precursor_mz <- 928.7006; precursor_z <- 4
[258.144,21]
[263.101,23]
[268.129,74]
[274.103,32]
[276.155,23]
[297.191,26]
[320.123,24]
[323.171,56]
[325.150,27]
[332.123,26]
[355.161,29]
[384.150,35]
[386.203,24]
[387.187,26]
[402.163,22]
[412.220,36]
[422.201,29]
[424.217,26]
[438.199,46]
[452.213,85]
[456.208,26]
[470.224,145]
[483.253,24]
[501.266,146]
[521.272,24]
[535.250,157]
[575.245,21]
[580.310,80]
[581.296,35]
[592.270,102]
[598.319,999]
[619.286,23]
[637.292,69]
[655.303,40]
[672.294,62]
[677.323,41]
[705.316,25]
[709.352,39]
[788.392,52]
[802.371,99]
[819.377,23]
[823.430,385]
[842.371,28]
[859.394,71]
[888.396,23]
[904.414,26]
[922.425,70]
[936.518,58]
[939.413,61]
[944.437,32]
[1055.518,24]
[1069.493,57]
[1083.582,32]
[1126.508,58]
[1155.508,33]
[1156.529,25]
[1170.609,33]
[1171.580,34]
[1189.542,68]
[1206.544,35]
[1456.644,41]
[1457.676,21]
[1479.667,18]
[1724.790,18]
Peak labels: y2-H2O at 258.144, int FD at 263.101, int GP[Oxidation]P at 268.129, b3 at 274.103, y2 at 276.155, int GFD at 320.123, int PQP at 323.171, int GP[Oxidation]PG at 325.150, int PQE at 355.161, b5-H2O at 384.150, y3-H2O at 386.203, y3-NH3 at 387.187, b5 at 402.163, y7^2 at 412.220, int PGP[Oxidation]PG at 422.201, int P[Oxidation]GPP[Oxidation]G at 438.199, int PPQE at 452.213, y4-H2O at 483.253, y4 at 501.266, int PVGP[Oxidation]PG at 521.272, int P[Oxidation]PGP[Oxidation]PG at 535.250, int PSAGFD at 575.245, y5-H2O at 580.310, y5-NH3 at 581.296, y5 at 598.319, b8-H2O at 637.292, b8 at 655.303, int PQPPQE at 677.323, y6-NH3 at 709.352, y7 at 823.430, b11-H2O at 904.414, b11 at 922.425, y8 at 936.518, y9 at 1083.582, y10 at 1170.609, b14 at 1189.542
Likeliest peptide: TGDAGPVGP[Oxidation]PGP[Oxidation]PGPP[Oxidation]GPP[Oxidation]GPPSAGFDFSFLPQPPQEK
Match probability: 10%
Close rivals: TGDAGPVGPP[Oxidation]GP[Oxidation]PGPP[Oxidation]GP[Oxidation]PGPPSAGFDFSFLPQPPQEK (10%); TGDAGPVGP[Oxidation]PGPP[Oxidation]GPP[Oxidation]GP[Oxidation]PGPPSAGFDFSFLPQPPQEK (10%); anything else (70%)
Positional isomers that this scan does not fully resolve.

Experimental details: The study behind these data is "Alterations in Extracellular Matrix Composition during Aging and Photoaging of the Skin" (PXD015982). Sample from Homo sapiens. Recorded for this sample: material: skin, hip; extract: insoluble ECM fraction (CNBr digest). Enzymatic digestion was performed using trypsin. MS/MS acquired on LTQ Orbitrap Velos.